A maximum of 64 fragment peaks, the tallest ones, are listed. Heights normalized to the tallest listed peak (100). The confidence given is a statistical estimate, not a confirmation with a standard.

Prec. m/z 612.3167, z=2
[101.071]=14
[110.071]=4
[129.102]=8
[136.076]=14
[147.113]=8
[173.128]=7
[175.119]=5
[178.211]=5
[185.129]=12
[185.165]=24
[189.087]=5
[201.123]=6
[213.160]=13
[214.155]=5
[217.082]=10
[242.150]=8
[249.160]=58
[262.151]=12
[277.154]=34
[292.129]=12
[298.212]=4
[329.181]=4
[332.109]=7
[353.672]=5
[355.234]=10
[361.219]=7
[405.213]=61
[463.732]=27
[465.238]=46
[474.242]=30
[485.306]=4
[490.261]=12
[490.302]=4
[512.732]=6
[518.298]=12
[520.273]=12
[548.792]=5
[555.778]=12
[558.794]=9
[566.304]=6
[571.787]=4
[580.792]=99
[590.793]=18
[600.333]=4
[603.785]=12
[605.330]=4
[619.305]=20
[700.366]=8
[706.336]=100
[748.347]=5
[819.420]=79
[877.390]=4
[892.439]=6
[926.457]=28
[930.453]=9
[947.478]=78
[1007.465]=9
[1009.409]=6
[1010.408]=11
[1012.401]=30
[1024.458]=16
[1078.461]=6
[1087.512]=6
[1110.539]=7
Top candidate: LYQISEEVSR (0.99)
Mods: none; Measured neutral mass: 1222.619 Da
Annotated peaks: Q immonium (101.071) | Y immonium (136.076) | int(IS-CO) (173.128) | y1 (175.119) | int(SE-CO) (189.087) | int(IS) (201.123) | int(QI-CO) (214.155) | int(SE) (217.082) | int(QI) (242.150) | a2 (249.160) | y2 (262.151) | b2 (277.154) | int(YQ) (292.129) | int(QIS) (329.181) | y6++ (353.672) | y3 (361.219) | b3 (405.213) | y8-H2O++ (465.238) | y8++ (474.242) | y4 (490.261) | a4 (490.302) | b4 (518.298) | y9++ (555.778) | b5 (605.330) | y5 (619.305) | y6 (706.336) | y7 (819.420) | y8-NH3 (930.453) | y8 (947.478) | y9 (1110.539)

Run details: Which fragmentation method? HCD. Origin: chemical peptide synthesis.